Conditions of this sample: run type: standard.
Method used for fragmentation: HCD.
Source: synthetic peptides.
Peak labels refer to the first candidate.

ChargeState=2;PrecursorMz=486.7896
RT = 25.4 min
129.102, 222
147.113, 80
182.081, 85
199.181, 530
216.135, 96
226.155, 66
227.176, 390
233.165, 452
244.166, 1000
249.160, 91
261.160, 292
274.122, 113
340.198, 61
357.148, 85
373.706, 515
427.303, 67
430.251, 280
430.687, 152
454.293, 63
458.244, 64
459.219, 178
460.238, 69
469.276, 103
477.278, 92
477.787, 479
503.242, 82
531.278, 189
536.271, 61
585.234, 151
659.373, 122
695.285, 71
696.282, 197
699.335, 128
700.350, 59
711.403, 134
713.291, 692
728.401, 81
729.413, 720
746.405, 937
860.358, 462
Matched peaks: 147.113: y1 +K, 244.166: y2 +P, 460.238: y4 +SE, 531.278: y5 +A, 659.373: y6 +K, 746.405: y7 +S, 373.706: y7²⁺, 430.251: y8²⁺ +L, 227.176: b2 +LL, 729.413: b7, 129.102: y1-H2O, 226.155: y2-H2O, 728.401: y7-H2O, 711.403: b7-H2O, 199.181: a2, 477.787: precursor-H2O²⁺, 216.135: SK internal
Sequences that fit:
  LLSKASEPK	0.99
Mods: none | Elemental formula: C43H77N11O14 | Mass error: -0.5 ppm | Explained intensity: 61% | Backbone bonds with an ion: 7 of 8 | Observed mass: 971.565 Da | Order taken from the database: S6-E7